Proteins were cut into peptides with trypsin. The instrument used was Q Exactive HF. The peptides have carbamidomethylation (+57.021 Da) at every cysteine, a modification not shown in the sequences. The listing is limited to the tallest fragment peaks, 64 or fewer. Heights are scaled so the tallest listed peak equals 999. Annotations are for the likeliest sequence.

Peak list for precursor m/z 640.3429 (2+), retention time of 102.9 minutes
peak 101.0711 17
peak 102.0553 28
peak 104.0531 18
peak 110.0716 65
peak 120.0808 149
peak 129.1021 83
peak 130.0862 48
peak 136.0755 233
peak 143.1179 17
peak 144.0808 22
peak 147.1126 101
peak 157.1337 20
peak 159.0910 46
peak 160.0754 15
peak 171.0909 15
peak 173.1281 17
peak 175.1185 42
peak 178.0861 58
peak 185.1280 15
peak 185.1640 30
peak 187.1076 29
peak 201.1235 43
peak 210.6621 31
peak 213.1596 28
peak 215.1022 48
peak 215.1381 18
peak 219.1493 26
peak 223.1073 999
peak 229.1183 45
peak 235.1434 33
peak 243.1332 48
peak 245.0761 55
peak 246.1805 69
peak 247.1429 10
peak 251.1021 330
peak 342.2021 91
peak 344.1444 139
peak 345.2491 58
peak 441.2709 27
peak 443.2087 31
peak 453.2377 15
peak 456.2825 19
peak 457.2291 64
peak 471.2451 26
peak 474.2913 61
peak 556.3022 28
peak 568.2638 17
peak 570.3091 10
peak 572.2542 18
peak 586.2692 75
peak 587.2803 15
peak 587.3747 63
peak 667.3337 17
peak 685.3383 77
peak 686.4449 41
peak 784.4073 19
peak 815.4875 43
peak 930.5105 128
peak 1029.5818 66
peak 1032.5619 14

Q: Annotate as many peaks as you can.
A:
| m/z | ion |
|---|---|
| 147.1126 | y1 +K |
| 246.1805 | y2 +V |
| 345.2491 | y3 +V |
| 474.2913 | y4 +E |
| 587.3747 | y5 +L |
| 686.4449 | y6 +V |
| 815.4875 | y7 +E |
| 930.5105 | y8 +D |
| 1029.5818 | y9 +V |
| 251.1021 | b2 +SY |
| 129.1021 | y1-18 |
| 130.0862 | y1-17 |
| 456.2825 | y4-18 |
| 223.1073 | a2 |
| 185.1640 | VL-28 internal |
| 187.1076 | VD-28 internal |
| 201.1235 | EV-28 internal |
| 213.1596 | VL internal |
| 215.1022 | VD internal |
| 215.1381 | LE-28 internal |
| 229.1183 | EV internal |
| 243.1332 | LE internal |
| 245.0761 | DE internal |
| 342.2021 | EVL internal |
| 344.1444 | VDE internal |
| 441.2709 | VLEV internal |
| 457.2291 | DEVL internal |
| 471.2451 | EVLE internal |
| 102.0553 | E immonium |
| 136.0755 | Y immonium |

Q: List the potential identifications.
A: SYVDEVLEVVK
Estimated confidence: 99%
Lower-ranked matches: none in contention

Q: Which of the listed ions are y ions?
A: y1, y2, y3, y4, y5, y6, y7, y8 and y9.

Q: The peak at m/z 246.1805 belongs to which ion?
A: mz=246.1805; ion=y2; description=the last 2 residues (VK), charge 1+

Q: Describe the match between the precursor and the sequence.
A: The m/z calculates to 640.3426, so the error is +0.4 ppm.

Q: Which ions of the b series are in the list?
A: b2.